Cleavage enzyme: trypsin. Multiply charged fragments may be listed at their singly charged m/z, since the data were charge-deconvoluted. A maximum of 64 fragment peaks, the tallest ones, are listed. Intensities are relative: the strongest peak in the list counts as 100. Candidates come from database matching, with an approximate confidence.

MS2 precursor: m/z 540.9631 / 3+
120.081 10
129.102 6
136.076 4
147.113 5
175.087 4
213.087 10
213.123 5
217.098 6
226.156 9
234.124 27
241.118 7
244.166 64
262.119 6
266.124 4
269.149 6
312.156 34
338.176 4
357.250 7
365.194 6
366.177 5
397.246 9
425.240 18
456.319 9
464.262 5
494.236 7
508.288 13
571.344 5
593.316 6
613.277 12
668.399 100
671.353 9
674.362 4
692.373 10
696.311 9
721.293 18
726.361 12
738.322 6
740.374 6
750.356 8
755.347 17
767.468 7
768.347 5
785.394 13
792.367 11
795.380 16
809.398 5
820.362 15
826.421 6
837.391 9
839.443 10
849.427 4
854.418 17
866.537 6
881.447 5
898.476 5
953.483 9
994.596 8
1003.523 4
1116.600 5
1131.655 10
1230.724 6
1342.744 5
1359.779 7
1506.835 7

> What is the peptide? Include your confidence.
NFEVHQVVPDVIPK (99%)

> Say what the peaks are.
  120.081 Imm-F
  129.102 y1-H2O
  147.113 y1
  213.087 PD internal
  226.156 y2-H2O
  234.124 a2
  244.166 y2
  262.119 b2
  266.124 HQ internal
  312.156 VPD internal
  357.250 y3
  365.194 VHQ internal
  366.177 EVH internal
  425.240 PDVI internal
  456.319 y4
  464.262 VHQV internal
  494.236 EVHQ internal
  571.344 y5
  668.399 y6
  738.322 b6-NH3
  755.347 b6
  767.468 y7
  826.421 a7
  837.391 b7-NH3
  854.418 b7
  866.537 y8
  953.483 b8
  994.596 y9
  1131.655 y10
  1230.724 y11
  1342.744 y12-NH3
  1506.835 y13